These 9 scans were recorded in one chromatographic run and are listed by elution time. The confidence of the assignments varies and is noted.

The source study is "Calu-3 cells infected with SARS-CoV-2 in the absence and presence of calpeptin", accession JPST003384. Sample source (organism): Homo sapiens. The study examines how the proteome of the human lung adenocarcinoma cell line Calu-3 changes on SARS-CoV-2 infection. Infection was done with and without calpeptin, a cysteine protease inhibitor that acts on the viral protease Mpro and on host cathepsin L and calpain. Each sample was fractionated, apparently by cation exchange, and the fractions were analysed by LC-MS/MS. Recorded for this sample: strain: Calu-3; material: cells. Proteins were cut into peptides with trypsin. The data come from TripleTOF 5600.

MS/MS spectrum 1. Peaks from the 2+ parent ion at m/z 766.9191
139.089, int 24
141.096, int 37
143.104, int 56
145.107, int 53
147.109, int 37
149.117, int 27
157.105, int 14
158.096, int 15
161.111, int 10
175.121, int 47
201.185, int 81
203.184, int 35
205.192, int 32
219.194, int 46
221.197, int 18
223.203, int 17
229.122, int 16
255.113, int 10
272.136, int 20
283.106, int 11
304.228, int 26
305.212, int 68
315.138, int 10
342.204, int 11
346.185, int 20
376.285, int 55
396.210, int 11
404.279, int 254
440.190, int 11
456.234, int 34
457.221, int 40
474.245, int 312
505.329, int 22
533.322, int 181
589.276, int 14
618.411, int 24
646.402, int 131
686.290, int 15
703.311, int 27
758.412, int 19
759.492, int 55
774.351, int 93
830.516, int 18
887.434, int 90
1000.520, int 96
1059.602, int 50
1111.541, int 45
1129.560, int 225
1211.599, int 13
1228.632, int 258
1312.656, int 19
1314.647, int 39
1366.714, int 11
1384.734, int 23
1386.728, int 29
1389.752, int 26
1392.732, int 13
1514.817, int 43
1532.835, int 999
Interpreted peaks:
m/z 175.121: y(1)
m/z 346.185: y(3)
m/z 474.245: y(4)
m/z 589.276: y(5)
m/z 703.311: y(6)
m/z 774.351: y(7)
m/z 887.434: y(8)
m/z 1000.520: y(9)
m/z 1129.560: y(10)
m/z 404.279: b(1)
m/z 533.322: b(2)
m/z 646.402: b(3)
m/z 759.492: b(4)
m/z 830.516: b(5)
m/z 1059.602: b(7)
m/z 272.136: y(2)-NH3
m/z 456.234: y(4)-H2O
m/z 457.221: y(4)-NH3
m/z 686.290: y(6)-NH3
m/z 1111.541: y(10)-H2O
m/z 376.285: a(1)
m/z 505.329: a(2)
m/z 618.411: a(3)
m/z 758.412: precursor-NH3++
m/z 1532.835: precursor
m/z 305.212: whole tag
Candidate: [+304.2054]-VEIIANDQGNR
Estimated probability: 0.65
Other candidates: [+304.2054]-VEILANDQGNR, probability 0.35
Mass alone cannot separate the I and L versions.
Observed mass: 1531.824 Da

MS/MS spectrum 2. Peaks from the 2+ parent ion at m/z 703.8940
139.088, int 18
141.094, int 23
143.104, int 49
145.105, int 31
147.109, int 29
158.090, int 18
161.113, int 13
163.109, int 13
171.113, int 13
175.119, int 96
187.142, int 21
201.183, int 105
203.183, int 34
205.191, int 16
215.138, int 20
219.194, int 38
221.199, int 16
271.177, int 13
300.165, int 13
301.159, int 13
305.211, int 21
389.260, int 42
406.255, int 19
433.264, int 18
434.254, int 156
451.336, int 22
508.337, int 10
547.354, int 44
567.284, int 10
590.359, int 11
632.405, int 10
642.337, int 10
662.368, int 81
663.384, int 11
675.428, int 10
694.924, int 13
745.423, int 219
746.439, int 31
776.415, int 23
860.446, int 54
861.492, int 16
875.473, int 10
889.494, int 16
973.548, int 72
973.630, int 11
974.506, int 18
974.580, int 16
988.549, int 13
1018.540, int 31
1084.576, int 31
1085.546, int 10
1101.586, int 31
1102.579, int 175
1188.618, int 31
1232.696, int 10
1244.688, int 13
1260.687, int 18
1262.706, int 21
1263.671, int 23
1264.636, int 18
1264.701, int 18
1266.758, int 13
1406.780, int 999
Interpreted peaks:
m/z 175.119: y(1)
m/z 745.423: y(7)
m/z 860.446: y(8)
m/z 434.254: b(1)
m/z 662.368: b(3)
m/z 776.415: b(5)
m/z 889.494: b(6)
m/z 1018.540: b(7)
m/z 158.090: y(1)-NH3
m/z 271.177: y(2)-NH3
m/z 1101.586: b(8)-H2O
m/z 406.255: a(1)
m/z 1406.780: precursor
m/z 305.211: whole tag
Candidate: [+304.2054]-EIDGGLETLR
Estimated probability: 0.99
Other candidates: -
Monoisotopic mass: 1405.7720 Da
Precursor error: +1.1 ppm
Explained intensity: 59%
Backbone bonds with an ion: 7 of 9
Source protein: Electron transfer flavoprotein subunit beta (ETFB, P38117)
Observed mass: 1405.773 Da

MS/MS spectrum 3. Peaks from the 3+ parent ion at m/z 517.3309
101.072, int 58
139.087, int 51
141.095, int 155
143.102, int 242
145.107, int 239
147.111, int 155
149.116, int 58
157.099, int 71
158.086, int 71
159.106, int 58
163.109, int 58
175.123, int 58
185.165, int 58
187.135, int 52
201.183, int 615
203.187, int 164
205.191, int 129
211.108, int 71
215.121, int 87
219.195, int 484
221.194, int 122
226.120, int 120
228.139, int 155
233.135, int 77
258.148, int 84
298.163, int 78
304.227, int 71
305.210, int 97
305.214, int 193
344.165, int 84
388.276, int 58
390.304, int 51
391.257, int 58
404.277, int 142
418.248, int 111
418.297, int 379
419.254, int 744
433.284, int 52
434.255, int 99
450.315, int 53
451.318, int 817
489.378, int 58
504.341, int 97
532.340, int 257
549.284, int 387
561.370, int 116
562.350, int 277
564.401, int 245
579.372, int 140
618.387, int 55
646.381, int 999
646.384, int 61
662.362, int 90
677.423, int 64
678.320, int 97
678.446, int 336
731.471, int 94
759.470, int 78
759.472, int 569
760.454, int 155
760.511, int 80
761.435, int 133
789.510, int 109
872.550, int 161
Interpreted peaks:
m/z 451.318: y(1)
m/z 579.372: y(2)
m/z 678.446: y(3)
m/z 419.254: b(1)
m/z 532.340: b(2)
m/z 646.384: b(3)
m/z 759.470: b(4)
m/z 872.550: b(5)
m/z 561.370: y(2)-H2O
m/z 562.350: y(2)-NH3
m/z 391.257: a(1)
m/z 504.341: a(2)
m/z 618.387: a(3)
m/z 731.471: a(4)
m/z 101.072: imm. Q
m/z 305.214: whole tag
Candidate: [+304.2054]-NINLIVQK[+304.2054]
Estimated probability: 0.90
Other candidates: -
Monoisotopic mass: 1548.9813 Da
Precursor error: -6.7 ppm
Explained intensity: 32%
Backbone bonds with an ion: 7 of 7
Observed mass: 1548.971 Da

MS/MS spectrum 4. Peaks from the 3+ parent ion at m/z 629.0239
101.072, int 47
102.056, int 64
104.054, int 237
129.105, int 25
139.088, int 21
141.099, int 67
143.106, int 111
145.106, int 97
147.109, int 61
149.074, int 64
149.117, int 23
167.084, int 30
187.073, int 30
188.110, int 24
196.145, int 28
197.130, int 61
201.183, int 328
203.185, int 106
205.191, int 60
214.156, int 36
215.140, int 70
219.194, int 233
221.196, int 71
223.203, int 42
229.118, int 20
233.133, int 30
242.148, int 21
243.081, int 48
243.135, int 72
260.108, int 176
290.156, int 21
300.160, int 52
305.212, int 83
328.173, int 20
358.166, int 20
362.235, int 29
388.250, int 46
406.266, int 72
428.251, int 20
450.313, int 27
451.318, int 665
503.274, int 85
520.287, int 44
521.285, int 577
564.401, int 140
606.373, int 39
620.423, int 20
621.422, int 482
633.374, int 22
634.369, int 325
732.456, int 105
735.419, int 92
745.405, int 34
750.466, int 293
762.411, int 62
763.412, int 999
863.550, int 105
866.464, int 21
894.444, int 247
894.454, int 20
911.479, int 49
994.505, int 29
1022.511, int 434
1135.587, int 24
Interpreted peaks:
m/z 451.318: y(1)
m/z 564.401: y(2)
m/z 621.422: y(3)
m/z 750.466: y(4)
m/z 863.550: y(5)
m/z 521.285: b(2)
m/z 634.369: b(3)
m/z 763.412: b(4)
m/z 894.454: b(5)
m/z 1022.511: b(6)
m/z 1135.587: b(7)
m/z 732.456: y(4)-H2O
m/z 503.274: b(2)-H2O
m/z 745.405: b(4)-H2O
m/z 606.373: a(3)
m/z 735.419: a(4)
m/z 187.073: EG internal
m/z 214.156: QI-CO internal
m/z 215.140: LE-CO internal
m/z 229.118: DL internal
m/z 242.148: QI internal
m/z 243.135: LE internal
m/z 260.108: MQ internal
m/z 101.072: imm. Q
m/z 102.056: imm. E
m/z 104.054: imm. M
m/z 305.212: whole tag
Candidate: [+304.2054]-TDLEMQIEGLK[+304.2054]
Estimated probability: 0.99
Other candidates: -
Monoisotopic mass: 1884.0488 Da
Precursor error: +0.6 ppm
Explained intensity: 69%
Backbone bonds with an ion: 9 of 10
Observed mass: 1884.050 Da

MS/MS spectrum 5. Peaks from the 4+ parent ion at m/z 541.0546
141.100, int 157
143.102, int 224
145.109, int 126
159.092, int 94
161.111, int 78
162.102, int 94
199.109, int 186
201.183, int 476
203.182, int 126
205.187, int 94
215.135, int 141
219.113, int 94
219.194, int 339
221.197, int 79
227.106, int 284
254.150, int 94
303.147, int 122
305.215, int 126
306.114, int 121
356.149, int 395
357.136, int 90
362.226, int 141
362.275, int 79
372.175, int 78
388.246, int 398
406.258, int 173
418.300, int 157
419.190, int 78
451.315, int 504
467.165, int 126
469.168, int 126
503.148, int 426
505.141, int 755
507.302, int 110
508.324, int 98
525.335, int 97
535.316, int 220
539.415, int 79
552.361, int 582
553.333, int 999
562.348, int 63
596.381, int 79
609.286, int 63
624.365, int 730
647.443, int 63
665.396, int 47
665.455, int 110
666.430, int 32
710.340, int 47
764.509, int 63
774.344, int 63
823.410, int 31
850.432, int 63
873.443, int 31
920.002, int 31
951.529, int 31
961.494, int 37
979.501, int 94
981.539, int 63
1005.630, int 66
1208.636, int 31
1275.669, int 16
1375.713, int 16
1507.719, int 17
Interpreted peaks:
m/z 451.315: y(1)
m/z 552.361: y(2)
m/z 665.455: y(3)
m/z 764.509: y(4)
m/z 535.316: y(7)++
m/z 406.258: b(1)
m/z 553.333: b(2)
m/z 624.365: b(3)
m/z 979.501: b(6)
m/z 647.443: y(3)-H2O
m/z 961.494: b(6)-H2O
m/z 525.335: a(2)
m/z 596.381: a(3)
m/z 372.175: EEI internal
Candidate: [+304.2054]-TFAPEEISAM[+15.9949]VLTK[+304.2054]
Estimated probability: 0.99
Other candidates: -
Monoisotopic mass: 2160.1962 Da
Precursor error: -3.2 ppm
Explained intensity: 36%
Backbone bonds with an ion: 9 of 13
Source protein: Endoplasmic reticulum chaperone BiP (HSPA5, P11021)
Observed mass: 2160.189 Da

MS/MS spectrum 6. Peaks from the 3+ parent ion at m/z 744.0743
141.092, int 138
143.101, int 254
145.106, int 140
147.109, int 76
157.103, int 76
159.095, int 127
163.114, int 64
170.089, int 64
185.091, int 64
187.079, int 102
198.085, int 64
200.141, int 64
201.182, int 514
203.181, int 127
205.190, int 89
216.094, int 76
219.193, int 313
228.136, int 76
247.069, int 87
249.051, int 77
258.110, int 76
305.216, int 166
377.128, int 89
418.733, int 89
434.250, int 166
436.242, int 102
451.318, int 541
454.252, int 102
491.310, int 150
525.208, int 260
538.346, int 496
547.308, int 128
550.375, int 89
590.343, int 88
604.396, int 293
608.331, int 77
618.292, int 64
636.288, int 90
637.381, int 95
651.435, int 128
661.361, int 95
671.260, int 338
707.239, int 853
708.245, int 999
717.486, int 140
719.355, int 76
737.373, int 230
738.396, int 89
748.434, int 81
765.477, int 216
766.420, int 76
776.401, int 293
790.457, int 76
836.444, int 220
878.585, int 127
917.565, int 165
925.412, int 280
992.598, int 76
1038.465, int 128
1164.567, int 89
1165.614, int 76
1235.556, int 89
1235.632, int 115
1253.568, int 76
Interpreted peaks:
m/z 451.318: y(1)
m/z 538.346: y(2)
m/z 651.435: y(3)
m/z 765.477: y(4)
m/z 434.250: b(1)
m/z 776.401: b(4)
m/z 925.412: b(5)
m/z 1253.568: b(9)
m/z 1235.556: b(9)-H2O
m/z 738.396: precursor-NH3+++
m/z 377.128: C[+45.9877]IGG internal
Candidate: [+304.2054]-EINDC[+45.9877]IGGTVLNISK[+304.2054]
Estimated probability: 0.99
Other candidates: -
Monoisotopic mass: 2229.1958 Da
Precursor error: +2.3 ppm
Explained intensity: 23%
Backbone bonds with an ion: 8 of 14
Source protein: Ribosomal L1 domain-containing protein 1 (RSL1D1, O76021)
Observed mass: 2229.201 Da

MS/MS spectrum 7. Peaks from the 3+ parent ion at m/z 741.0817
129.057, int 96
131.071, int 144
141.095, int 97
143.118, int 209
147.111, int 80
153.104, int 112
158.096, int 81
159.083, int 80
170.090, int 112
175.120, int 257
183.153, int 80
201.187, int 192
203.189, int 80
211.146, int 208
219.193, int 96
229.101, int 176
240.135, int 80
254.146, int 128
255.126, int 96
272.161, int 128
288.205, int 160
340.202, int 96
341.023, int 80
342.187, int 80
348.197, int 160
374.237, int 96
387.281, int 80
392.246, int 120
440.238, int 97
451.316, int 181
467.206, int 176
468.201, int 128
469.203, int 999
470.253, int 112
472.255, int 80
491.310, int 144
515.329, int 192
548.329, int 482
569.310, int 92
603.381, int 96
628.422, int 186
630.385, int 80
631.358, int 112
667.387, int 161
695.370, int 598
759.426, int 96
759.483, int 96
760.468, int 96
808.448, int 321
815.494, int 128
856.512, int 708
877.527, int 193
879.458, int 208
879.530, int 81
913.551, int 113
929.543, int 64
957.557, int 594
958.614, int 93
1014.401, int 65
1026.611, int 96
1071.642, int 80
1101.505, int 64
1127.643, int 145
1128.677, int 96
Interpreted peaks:
m/z 175.120: y(1)
m/z 288.205: y(2)
m/z 515.329: y(4)
m/z 628.422: y(5)
m/z 856.512: y(7)
m/z 957.557: y(8)
m/z 1127.643: y(10)
m/z 392.246: b(1)
m/z 491.310: b(2)
m/z 548.329: b(3)
m/z 695.370: b(4)
m/z 808.448: b(5)
m/z 815.494: b(6)-CH4SO
m/z 929.543: b(8)-CH4SO
m/z 272.161: TGI internal
m/z 342.187: PML internal
m/z 569.310: PMLQV internal
Candidate: [+304.2054]-SVGM[+15.9949]IAGGTGITPMLQVIR
Estimated probability: 0.99
Other candidates: -
Monoisotopic mass: 2220.2277 Da
Precursor error: -2.0 ppm
Explained intensity: 41%
Backbone bonds with an ion: 12 of 18
Source protein: NADH-cytochrome b5 reductase 3 (CYB5R3, P00387)
Observed mass: 2220.223 Da

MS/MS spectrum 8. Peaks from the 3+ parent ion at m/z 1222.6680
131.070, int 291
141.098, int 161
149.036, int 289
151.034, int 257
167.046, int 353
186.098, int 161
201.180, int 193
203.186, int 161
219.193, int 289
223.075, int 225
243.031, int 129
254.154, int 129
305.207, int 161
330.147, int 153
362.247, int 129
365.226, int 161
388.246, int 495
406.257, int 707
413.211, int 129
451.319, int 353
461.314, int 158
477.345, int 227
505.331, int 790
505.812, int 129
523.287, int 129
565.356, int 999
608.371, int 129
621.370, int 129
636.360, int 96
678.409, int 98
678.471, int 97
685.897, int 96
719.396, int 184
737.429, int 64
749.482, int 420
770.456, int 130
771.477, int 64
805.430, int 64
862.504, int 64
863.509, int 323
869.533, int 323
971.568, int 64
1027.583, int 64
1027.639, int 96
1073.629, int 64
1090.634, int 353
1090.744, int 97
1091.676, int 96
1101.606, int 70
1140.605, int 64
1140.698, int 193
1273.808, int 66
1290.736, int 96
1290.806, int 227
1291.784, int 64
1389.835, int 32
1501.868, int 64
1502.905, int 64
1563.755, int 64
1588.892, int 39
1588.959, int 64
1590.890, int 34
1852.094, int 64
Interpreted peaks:
m/z 451.319: y(1)
m/z 565.356: y(2)
m/z 749.482: y(4)
m/z 863.509: y(5)
m/z 1090.634: y(7)
m/z 1290.736: y(9)
m/z 406.257: b(1)
m/z 505.331: b(2)
m/z 770.456: b(5)
m/z 869.533: b(6)
m/z 1027.583: b(8)
m/z 1140.698: b(9)
m/z 1501.868: b(12)
m/z 1588.892: b(13)
m/z 1073.629: y(7)-NH3
m/z 737.429: y(11)-NH3++
m/z 413.211: NLNA internal
m/z 523.287: PPAVTG internal
Candidate: [+304.2054]-TVPPAVTGITFLSGGQSEEEASINLNAINK[+304.2054]
Estimated probability: 0.90
Other candidates: -
Monoisotopic mass: 3664.9773 Da
Precursor error: +1.3 ppm
Explained intensity: 45%
Backbone bonds with an ion: 14 of 29
Source protein: Fructose-bisphosphate aldolase A (ALDOA, P04075)
Observed mass: 3664.982 Da

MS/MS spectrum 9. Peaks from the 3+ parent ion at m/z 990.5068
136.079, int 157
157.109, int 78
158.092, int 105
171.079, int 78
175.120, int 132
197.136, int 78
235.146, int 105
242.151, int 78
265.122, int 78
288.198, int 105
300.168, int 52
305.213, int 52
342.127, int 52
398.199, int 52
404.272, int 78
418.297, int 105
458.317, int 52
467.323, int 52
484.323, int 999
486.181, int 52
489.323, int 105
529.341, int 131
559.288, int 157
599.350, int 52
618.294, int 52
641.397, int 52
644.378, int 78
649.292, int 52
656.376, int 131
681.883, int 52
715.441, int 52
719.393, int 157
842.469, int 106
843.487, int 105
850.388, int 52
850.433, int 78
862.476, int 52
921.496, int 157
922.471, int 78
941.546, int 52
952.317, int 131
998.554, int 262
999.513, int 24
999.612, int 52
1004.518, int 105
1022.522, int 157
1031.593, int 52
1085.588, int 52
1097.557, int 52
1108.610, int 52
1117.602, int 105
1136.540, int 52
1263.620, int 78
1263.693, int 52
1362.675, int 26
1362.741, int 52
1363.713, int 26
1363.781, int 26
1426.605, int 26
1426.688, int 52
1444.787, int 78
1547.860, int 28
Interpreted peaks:
m/z 175.120: y(1)
m/z 288.198: y(2)
m/z 484.323: y(4)
m/z 599.350: y(5)
m/z 656.376: y(6)
m/z 842.469: y(8)
m/z 941.546: y(9)
m/z 998.554: y(10)
m/z 1085.588: y(11)
m/z 418.297: b(1)
m/z 719.393: b(4)
m/z 850.433: b(5)
m/z 1022.522: b(7)
m/z 1362.741: b(10)
m/z 157.109: y(1)-H2O
m/z 158.092: y(1)-NH3
m/z 1004.518: b(7)-H2O
m/z 1117.602: b(8)-H2O
m/z 242.151: IQ internal
m/z 305.213: whole tag
Candidate: [+304.2054]-LEGDMATIQVYEETSGVSVGDPVLR
Estimated probability: 0.99
Other candidates: -
Monoisotopic mass: 2968.5006 Da
Precursor error: -0.7 ppm
Explained intensity: 51%
Backbone bonds with an ion: 14 of 24
Source protein: V-type proton ATPase catalytic subunit A (ATP6V1A, P38606)
Observed mass: 2968.499 Da